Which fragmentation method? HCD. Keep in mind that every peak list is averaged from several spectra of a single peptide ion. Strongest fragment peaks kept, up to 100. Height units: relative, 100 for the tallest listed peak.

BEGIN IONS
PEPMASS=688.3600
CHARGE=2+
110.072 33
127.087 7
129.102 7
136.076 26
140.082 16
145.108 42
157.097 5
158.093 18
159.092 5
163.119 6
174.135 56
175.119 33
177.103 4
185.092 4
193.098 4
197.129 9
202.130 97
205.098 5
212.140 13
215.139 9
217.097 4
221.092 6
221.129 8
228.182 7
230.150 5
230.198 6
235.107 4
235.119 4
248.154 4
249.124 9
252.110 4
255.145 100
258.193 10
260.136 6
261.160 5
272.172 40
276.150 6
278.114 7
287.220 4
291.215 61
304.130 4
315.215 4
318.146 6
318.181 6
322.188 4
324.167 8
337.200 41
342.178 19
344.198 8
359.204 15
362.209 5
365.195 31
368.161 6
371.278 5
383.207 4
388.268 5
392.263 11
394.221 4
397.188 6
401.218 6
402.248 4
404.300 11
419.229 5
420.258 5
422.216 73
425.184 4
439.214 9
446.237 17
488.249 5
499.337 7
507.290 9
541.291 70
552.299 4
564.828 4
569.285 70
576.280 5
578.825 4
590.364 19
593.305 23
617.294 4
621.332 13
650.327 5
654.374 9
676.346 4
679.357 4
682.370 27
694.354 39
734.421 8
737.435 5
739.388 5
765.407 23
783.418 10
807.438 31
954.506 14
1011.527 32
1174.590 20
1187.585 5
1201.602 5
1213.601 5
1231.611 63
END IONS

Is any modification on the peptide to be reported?
Yes; an iTRAQ 4-plex tag on the N-terminus.

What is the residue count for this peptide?
11 residues in total.

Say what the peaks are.
y1 +R: 175.119
y2 +P: 272.172
y3 +S: 359.204
y4 +S: 446.237
y5 +F: 593.305
y6 +T: 694.354
y7 +L: 807.438
y8 +F: 954.506
y9 +G: 1011.527
y10 +Y: 1174.590
b1 +(itraq4)-G: 202.130
b2 +Y: 365.195
b3 +G: 422.216
b4 +F: 569.285
b5 +L: 682.370
b6 +T: 783.418
b10: 1201.602
y1-NH3: 158.093
y2-NH3: 255.145
y3-NH3: 342.178
y5-NH3: 576.280
y6-H2O: 676.346
b6-H2O: 765.407
a1: 174.135
a2: 337.200
a3: 394.221
a4: 541.291
a5: 654.374
parent-H2O(2+): 679.357
internal-SP-CO: 157.097
internal-GF-CO: 177.103
internal-SP: 185.092
internal-YG-CO: 193.098
internal-LT-H2O: 197.129
internal-GF: 205.098
internal-LT: 215.139
internal-FS-H2O: 217.097
internal-YG: 221.092
internal-TF-CO: 221.129
internal-FS: 235.107
internal-TF: 249.124
internal-FL: 261.160
internal-GFL: 318.181
internal-FLT-H2O: 344.198
internal-FLT: 362.209
internal-YGF: 368.161
internal-GFLT: 419.229
Y immonium: 136.076
tag ion: 145.108

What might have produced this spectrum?
(itraq4)-GYGFLTFSSPR - 0.99

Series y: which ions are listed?
y1, y2, y3, y4, y5, y6, y7, y8, y9 and y10.

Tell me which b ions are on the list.
b1, b2, b3, b4, b5, b6 and b10.

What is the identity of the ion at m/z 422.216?
m/z 422.216 is identified as b3, representing the first 3 residues (GYG), charge 1+.